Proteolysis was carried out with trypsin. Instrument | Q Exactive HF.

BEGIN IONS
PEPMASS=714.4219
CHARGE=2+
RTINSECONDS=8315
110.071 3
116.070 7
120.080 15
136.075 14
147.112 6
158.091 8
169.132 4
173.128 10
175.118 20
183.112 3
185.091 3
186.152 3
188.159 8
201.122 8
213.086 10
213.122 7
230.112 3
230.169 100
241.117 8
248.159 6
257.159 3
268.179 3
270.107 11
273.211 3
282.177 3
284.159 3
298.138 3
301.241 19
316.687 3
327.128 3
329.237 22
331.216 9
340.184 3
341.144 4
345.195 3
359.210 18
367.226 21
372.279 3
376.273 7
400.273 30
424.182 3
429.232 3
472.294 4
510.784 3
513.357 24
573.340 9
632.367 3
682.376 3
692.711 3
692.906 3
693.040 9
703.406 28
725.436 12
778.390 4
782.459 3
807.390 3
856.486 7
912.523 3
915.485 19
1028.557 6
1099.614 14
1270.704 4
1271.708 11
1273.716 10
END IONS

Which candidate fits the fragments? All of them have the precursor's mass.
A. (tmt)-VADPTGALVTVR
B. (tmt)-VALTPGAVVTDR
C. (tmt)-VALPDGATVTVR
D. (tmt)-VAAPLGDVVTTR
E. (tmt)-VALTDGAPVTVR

C fits best. Count the b and y ions that match: 5 for A, 7 for B, 9 for C, 5 for D and 7 for E.

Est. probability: 0.99
Labelled peaks:
mz,ion
230.169,tag ion
400.273,b(2)
703.406,y(7)
513.357,b(3)
329.237,b(1)
175.118,y(1)
915.485,y(9)
301.241,a(1)
1099.614,y(11)
725.436,b(5)
270.107,int(PDG)
158.091,y(1)-17
341.144,int(PDGA)
257.159,y(2)-17
282.177,int(ALP)
230.112,int(GAT)
782.459,b(6)
372.279,a(2)